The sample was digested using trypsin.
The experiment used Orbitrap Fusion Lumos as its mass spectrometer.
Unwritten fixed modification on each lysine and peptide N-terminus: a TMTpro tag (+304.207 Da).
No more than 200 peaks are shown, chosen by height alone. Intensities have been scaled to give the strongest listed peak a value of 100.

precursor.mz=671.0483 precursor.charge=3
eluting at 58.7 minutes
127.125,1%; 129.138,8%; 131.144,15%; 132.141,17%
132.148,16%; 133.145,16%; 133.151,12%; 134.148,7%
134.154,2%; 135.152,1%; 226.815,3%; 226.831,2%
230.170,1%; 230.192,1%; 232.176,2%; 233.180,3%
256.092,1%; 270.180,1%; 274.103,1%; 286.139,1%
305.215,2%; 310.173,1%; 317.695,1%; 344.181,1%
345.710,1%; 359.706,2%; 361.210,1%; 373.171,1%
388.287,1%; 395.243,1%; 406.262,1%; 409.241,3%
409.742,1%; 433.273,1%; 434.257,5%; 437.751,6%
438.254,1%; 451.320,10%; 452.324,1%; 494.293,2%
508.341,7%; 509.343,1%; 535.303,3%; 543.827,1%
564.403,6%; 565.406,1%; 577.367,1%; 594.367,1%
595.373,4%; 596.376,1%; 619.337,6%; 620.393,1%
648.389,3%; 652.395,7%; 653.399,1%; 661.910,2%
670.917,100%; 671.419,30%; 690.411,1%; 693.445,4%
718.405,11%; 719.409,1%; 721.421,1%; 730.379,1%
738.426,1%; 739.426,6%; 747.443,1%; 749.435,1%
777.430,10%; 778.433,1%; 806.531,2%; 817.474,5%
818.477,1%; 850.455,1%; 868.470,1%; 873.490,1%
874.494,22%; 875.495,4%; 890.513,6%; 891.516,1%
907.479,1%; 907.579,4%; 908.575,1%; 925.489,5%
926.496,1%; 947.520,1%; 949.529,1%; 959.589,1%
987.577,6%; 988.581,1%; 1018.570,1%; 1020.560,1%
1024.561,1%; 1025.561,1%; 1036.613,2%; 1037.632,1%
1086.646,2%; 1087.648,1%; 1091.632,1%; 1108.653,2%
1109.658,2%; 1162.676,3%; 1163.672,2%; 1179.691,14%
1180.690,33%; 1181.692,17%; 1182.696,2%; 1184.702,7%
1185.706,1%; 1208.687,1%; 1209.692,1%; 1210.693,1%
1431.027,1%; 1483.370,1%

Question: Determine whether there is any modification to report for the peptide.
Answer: No, there is none to report.

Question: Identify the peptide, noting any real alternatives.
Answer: QGEVVGIVGESGSGK
Probability correct: 99%

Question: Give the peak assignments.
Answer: 874.494 = b6 | 132.141 = reporter | 132.148 = reporter | 133.145 = reporter | 131.144 = reporter | 133.151 = reporter | 718.405 = b4 | 451.320 = y1 | 129.138 = reporter | 134.148 = reporter | 508.341 = y2 | 652.395 = y4 | 619.337 = b3 | 987.577 = b7 | 739.426 = y5 | 925.489 = y7 | 817.474 = b5 | 595.373 = y3 | 875.495 = b6+i | 305.215 = whole tag | 134.154 = reporter | 1086.646 = b8 | 988.581 = b7+i | 1024.561 = y8 | 127.125 = reporter | 433.273 = b1 | 690.411 = a4 | 818.477 = b5+i | 868.470 = y6 | 719.409 = b4+i | 653.399 = y4+i | 135.152 = reporter | 926.496 = y7+i | 452.324 = y1+i | 286.139 = int GEV | 274.103 = int GES | 907.479 = y7-H2O | 721.421 = y5-H2O | 1087.648 = b8+i | 317.695 = y4-H2O^2 | 361.210 = y5-H2O^2 | 959.589 = a7 | 850.455 = y6-H2O | 509.343 = y2+i | 596.376 = y3+i | 1025.561 = y8+i | 256.092 = int GES-H2O | 373.171 = int VGES | 270.180 = int VGI | 577.367 = y3-H2O

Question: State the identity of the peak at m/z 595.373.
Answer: m/z 595.373 is labelled y3, which refers to the last 3 residues (SGK), charge 1+.

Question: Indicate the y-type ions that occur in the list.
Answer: y1, y2, y3, y4, y5, y6, y7 and y8.